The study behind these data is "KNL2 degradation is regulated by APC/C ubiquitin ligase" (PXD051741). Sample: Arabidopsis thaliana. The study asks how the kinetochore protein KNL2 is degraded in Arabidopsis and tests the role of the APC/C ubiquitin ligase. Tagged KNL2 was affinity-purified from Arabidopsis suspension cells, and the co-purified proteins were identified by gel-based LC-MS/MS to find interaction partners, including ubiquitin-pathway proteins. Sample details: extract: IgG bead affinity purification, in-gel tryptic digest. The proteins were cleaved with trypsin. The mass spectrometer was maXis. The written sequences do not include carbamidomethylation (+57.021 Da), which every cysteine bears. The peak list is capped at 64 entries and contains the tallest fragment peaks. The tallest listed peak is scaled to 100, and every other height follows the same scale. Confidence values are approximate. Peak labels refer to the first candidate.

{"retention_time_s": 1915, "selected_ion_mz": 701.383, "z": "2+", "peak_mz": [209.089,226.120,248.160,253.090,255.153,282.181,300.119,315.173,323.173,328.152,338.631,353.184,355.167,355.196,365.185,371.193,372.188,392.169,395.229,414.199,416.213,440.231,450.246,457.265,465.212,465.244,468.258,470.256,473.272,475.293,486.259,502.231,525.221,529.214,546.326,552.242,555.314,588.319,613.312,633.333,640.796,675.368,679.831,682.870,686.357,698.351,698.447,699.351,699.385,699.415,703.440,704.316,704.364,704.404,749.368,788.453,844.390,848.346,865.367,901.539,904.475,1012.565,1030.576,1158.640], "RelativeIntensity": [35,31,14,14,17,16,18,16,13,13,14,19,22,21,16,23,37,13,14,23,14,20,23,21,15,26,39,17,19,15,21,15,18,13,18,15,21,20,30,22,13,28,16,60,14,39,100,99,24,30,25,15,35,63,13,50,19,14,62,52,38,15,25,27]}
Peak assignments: 226.120 is b(2)-H2O, 353.184 is int(QEI-H2O), 355.196 is b(6)-H2O++, 371.193 is int(QEI), 372.188 is b(3), 475.293 is y(4), 546.326 is y(5), 675.368 is y(6), 788.453 is y(7), 901.539 is y(8), 1012.565 is y(9)-H2O, 1030.576 is y(9), 1158.640 is y(10)
Candidate peptides:
* DKQEILEAQLSK: 0.99
Theoretical neutral mass: 1400.7511 Da
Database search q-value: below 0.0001
Stretches of unproven order: D1-K2, Q9-K12